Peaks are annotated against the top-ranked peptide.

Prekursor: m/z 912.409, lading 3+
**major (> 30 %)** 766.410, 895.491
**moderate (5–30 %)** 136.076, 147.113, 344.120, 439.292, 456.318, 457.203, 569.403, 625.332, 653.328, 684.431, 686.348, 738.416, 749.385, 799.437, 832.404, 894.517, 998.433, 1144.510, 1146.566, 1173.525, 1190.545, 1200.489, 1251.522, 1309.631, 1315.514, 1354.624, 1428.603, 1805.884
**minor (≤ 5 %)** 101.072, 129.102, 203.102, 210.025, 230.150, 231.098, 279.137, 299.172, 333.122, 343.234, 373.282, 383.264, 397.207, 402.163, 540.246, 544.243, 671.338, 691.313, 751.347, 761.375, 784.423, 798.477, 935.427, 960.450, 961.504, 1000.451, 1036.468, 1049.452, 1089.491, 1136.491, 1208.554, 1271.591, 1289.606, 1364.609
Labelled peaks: 101.072 is immonium Q, 129.102 is y1-18, 136.076 is immonium Y, 147.113 is y1, 203.102 is a2, 231.098 is b2, 397.207 is y3, 544.243 is y4, 691.313 is y5, 935.427 is b7, 998.433 is y8, 1036.468 is b8, 1049.452 is y9-64, 1089.491 is b9-18, 1136.491 is y10-64, 1190.545 is b10-18, 1200.489 is y10, 1208.554 is b10, 1251.522 is y11-64, 1289.606 is b11-18, 1315.514 is y11, 1364.609 is y12-64, 1428.603 is y12
Best candidate: TEQNYK(+57.02)NTATVLDSDGSYFM(+15.99)YSK, moderate
Measured neutral mass: 2734.205 Da

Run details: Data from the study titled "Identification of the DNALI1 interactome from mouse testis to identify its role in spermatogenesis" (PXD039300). Biological source: Mus musculus. Protease: trypsin. Where isotope peaks gave a fragment's charge, it was converted to its singly charged m/z.